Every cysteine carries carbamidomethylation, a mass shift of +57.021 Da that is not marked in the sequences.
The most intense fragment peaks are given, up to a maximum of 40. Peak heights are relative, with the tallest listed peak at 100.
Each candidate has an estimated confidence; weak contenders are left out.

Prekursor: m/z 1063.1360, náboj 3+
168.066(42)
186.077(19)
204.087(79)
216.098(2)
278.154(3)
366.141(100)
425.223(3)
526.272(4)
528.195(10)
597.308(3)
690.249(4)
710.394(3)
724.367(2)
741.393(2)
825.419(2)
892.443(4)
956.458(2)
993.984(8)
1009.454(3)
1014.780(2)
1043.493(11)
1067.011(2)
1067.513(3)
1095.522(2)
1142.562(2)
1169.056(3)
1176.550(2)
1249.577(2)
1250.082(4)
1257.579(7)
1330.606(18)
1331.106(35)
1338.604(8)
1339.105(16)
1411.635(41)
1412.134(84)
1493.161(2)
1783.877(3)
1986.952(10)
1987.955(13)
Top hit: ALSQQN(+1403.51)VSMDLATFMK [good]
Elemental formula: C130H215N23O64S2; Calculated mass: 3186.3718 Da; Precursor error: +4.5 ppm; Backbone bonds with an ion: 9 of 15; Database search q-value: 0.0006; Source protein: Mesothelin (MSLN, Q13421); Location: 518-533; Measured neutral mass: 3186.386 Da
Fragment assignments:
168.066,oxonium HexNAc-2H2O
186.077,oxonium HexNAc-H2O
204.087,oxonium HexNAc
216.098,int. SQ
278.154,y2
366.141,oxonium HexHexNAc
425.223,y3
526.272,y4
528.195,oxonium Hex2HexNAc
597.308,y5
710.394,y6
724.367,b7-NH3
741.393,b7
825.419,y7
892.443,Y0 2+
956.458,y8
993.984,Y1 2+
1043.493,y9
1067.011,Y1+Fuc 2+
1067.513,Y1+Fuc 2+ 13C
1095.522,Y2 2+
1142.562,y10
1176.550,Y3 2+
1257.579,Y4 2+
1338.604,Y5 2+
1339.105,Y5 2+ 13C
1783.877,Y0
1986.952,Y1
1987.955,Y1 13C

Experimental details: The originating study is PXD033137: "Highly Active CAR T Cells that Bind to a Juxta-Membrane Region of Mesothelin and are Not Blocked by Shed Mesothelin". Sample: Homo sapiens. Sample conditions: extract: anti-MSLN affinity-purified shed MSLN, trypsin digest; fraction: fraction 4. The digest was prepared with trypsin. Source instrument: Orbitrap Fusion.